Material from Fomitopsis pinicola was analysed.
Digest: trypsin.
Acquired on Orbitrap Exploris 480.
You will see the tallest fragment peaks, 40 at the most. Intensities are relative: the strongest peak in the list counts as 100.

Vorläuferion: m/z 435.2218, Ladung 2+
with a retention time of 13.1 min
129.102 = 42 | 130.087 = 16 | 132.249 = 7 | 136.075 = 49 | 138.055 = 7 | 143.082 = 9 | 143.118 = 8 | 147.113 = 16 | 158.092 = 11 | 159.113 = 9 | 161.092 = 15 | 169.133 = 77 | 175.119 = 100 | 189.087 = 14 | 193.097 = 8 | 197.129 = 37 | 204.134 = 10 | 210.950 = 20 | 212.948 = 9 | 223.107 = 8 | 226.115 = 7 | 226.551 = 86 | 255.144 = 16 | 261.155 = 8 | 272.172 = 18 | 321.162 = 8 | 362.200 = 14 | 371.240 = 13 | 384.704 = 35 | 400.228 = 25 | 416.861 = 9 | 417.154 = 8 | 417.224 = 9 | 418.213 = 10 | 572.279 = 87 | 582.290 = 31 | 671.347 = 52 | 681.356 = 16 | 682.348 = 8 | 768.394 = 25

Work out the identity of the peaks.
129.102 y1-H2O
130.087 y1-NH3
136.075 imm Y
147.113 y1
161.092 a2
189.087 b2
204.134 y2
261.155 y3
362.200 y4
384.704 y8++
582.290 y6
681.356 y7
768.394 y8

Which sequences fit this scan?
TSVGYTGGK
Estimated confidence: very high
Competing matches: none close